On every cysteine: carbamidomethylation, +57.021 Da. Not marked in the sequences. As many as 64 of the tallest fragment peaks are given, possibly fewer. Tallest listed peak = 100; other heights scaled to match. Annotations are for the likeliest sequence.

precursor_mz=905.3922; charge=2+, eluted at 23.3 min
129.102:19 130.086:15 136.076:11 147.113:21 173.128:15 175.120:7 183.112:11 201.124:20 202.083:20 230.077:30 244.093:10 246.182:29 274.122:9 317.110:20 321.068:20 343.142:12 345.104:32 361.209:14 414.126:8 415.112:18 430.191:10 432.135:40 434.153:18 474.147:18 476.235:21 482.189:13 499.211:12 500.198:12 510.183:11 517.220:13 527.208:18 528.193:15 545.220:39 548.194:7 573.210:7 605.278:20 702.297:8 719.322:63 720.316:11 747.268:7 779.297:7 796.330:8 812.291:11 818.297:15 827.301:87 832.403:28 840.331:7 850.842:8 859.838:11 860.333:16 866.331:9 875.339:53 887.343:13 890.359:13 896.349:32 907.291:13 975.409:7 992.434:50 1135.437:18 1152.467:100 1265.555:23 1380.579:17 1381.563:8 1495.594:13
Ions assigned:
| m/z | ion |
|---|---|
| 147.113 | y1 |
| 246.182 | y2 |
| 361.209 | y3 |
| 476.235 | y4 |
| 605.278 | y5 |
| 719.322 | y6 |
| 832.403 | y7 |
| 992.434 | y8 |
| 1152.467 | y9 |
| 1265.555 | y10 |
| 1380.579 | y11 |
| 1495.594 | y12 |
| 201.124 | b2 |
| 430.191 | b4 |
| 545.220 | b5 |
| 129.102 | y1-H2O |
| 130.086 | y1-NH3 |
| 702.297 | y6-NH3 |
| 975.409 | y8-NH3 |
| 1135.437 | y9-NH3 |
| 796.330 | y13-H2O^2 |
| 840.331 | y14-NH3^2 |
| 183.112 | b2-H2O |
| 527.208 | b5-H2O |
| 528.193 | b5-NH3 |
| 173.128 | a2 |
| 202.083 | internal SN |
| 230.077 | internal ND |
| 244.093 | internal NE |
| 274.122 | internal IC |
| 317.110 | internal SND |
| 321.068 | internal CC |
| 345.104 | internal NDD |
| 432.135 | internal SNDD |
| 434.153 | internal ICC |
| 474.147 | internal NEDD |
| 548.194 | internal CCIN |
Likeliest peptide: ISNDDICCINEDDVK (fairly confident, 90%)
Mods: only the fixed ones | Chemical formula: C71H116N20O31S2 | Theoretical neutral mass: 1808.7557 Da | Mass error: +7.8 ppm | Matched intensity: 66% | Backbone bonds with an ion: 13 of 14 | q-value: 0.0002 | Taxon: Plasmodium falciparum | Measured neutral mass: 1808.770 Da

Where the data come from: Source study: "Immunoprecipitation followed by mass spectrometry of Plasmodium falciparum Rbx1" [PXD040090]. Species of origin: Plasmodium falciparum 3D7. Proteins were cut into peptides with trypsin. For these measurements the instrument was Q Exactive HF and fragmentation was done by HCD.